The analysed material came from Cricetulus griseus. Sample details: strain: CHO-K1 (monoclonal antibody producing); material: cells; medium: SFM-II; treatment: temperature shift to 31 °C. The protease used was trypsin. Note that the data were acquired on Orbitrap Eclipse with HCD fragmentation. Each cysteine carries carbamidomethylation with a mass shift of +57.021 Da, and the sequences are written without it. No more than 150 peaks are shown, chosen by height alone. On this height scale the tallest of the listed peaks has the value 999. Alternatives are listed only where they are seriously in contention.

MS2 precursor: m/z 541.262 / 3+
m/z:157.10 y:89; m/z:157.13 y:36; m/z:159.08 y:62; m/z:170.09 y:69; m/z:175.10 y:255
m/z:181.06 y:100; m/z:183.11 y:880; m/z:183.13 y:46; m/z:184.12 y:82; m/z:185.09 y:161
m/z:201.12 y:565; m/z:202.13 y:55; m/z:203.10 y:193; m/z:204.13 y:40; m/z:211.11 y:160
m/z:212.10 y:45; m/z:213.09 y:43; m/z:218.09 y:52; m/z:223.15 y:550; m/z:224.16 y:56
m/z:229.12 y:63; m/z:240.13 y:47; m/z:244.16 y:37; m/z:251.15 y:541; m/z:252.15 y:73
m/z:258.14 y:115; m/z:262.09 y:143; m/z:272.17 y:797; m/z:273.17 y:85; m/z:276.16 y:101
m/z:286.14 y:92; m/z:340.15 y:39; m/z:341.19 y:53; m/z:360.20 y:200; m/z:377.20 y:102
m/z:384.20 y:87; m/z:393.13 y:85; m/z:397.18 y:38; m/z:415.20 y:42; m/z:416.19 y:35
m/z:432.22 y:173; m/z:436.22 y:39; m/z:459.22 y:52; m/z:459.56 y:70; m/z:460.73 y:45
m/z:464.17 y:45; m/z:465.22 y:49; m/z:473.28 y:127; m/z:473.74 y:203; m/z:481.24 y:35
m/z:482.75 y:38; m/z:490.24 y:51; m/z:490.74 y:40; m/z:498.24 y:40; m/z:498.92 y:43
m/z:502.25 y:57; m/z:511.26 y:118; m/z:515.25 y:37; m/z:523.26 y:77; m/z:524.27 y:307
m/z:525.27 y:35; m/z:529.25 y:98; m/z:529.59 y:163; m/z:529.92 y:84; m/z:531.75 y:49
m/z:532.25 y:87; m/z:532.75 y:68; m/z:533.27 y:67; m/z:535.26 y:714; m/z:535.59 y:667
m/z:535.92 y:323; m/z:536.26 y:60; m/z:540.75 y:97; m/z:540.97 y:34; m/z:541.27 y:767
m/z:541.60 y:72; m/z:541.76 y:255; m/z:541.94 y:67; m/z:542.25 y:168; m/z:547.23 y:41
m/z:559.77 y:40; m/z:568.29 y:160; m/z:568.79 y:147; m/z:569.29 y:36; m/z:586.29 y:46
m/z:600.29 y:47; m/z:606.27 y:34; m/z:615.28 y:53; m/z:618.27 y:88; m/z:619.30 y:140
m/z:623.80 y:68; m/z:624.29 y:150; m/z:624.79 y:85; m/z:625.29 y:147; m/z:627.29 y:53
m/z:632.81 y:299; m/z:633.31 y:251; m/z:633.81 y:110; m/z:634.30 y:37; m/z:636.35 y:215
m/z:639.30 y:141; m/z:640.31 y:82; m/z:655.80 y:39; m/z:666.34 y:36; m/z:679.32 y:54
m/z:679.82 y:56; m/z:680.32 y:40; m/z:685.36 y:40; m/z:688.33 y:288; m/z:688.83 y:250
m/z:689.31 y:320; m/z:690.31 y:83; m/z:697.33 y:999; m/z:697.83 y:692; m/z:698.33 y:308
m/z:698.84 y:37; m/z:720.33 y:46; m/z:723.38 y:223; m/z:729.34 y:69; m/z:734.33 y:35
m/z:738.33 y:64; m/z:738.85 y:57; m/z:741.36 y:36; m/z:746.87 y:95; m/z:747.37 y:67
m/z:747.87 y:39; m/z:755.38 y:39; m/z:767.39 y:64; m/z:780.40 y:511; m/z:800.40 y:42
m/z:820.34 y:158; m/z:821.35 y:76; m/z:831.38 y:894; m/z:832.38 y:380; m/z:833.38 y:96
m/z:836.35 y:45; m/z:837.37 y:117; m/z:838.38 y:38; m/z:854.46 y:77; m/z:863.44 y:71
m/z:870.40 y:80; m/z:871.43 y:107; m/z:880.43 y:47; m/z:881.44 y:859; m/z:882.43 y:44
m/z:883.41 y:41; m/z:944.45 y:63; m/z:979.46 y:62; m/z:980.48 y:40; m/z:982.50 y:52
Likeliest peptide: EVEERPDKDFTEK
Match probability: 99%
Other possibilities: none
PTMs: none; Elemental formula: C69H108N18O27; Calculated mass: 1620.7631 Da; Explained intensity: 38%; Cleavages seen: 12 of 12; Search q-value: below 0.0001; Order not shown by the fragments: none
Fragment assignments: y2 276.16 | y3 377.20 | y4 524.27 | y5 639.30 | y6 767.39 | y6^2 384.20 | y7 882.43 | y8 979.46 | y8^2 490.24 | y9^2 568.29 | y10^2 632.81 | y11^2 697.33 | y11^3 465.22 | y12^2 746.87 | b2 229.12 | b12^2 738.33 | y2-H2O 258.14 | y8-H2O^2 481.24 | y9-NH3^2 559.77 | y10-H2O^2 623.80 | y10-NH3^2 624.29 | y11-H2O^2 688.33 | b2-H2O 211.11 | b3-H2O 340.15 | b5-H2O 625.29 | b7-H2O 837.37 | a2 201.12 | p-H2O^3 535.26 | a2 isotope 202.13 | y8^2 isotope 490.74 | y4 isotope 525.27 | p-H2O^3 isotope 535.59 | p-H2O^3 2nd isotope 535.92 | p-H2O^3 3rd isotope 536.26 | y9^2 isotope 568.79 | y9^2 2nd isotope 569.29 | y10-NH3^2 isotope 624.79 | y10^2 isotope 633.31 | y10^2 2nd isotope 633.81 | y5 isotope 640.31 | y11-H2O^2 isotope 688.83 | y11^2 isotope 697.83 | y11^2 2nd isotope 698.33 | y11^2 3rd isotope 698.84 | y12^2 isotope 747.37 | y12^2 2nd isotope 747.87
Probably co-isolated: NM(ox)MAACDPR (2+), giving b2 262.09 | y2 272.17 | b3 393.13 | b4 464.17 | y4 547.23 | y5 618.27 | y6 689.31 | y7 820.34